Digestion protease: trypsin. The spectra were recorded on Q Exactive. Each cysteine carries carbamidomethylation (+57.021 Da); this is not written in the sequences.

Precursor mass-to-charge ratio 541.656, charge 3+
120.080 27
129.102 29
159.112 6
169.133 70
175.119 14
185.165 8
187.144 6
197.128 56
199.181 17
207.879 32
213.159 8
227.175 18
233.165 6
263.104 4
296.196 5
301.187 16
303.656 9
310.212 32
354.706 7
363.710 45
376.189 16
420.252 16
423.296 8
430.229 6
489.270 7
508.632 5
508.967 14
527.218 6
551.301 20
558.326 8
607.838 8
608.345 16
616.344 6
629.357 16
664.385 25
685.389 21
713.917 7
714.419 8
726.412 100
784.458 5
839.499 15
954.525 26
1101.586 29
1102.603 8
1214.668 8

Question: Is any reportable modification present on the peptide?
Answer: No reportable modification.

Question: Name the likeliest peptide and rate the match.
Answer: VPVLLFDLPAKEGPK [secure]

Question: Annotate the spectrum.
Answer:
  120.080 immonium F
  129.102 y1-H2O
  169.133 a2
  185.165 int(VL-CO)
  197.128 b2
  199.181 int(LL-CO)
  213.159 int(VL)
  227.175 int(LL)
  263.104 int(FD)
  296.196 b3
  301.187 y3
  310.212 int(PVL)
  354.706 y7-H2O^2+
  363.710 y7^2+
  376.189 int(LFD)
  420.252 y8^2+
  423.296 int(PVLL)
  430.229 y4
  489.270 int(LLFD)
  508.632 y14^3+
  551.301 y10^2+
  558.326 y5
  607.838 y11^2+
  629.357 y6
  664.385 y12^2+
  685.389 int(PVLLFD)
  713.917 y13^2+
  714.419 y13^2+ isotope
  726.412 y7
  784.458 b7
  839.499 y8
  954.525 y9
  1101.586 y10
  1214.668 y11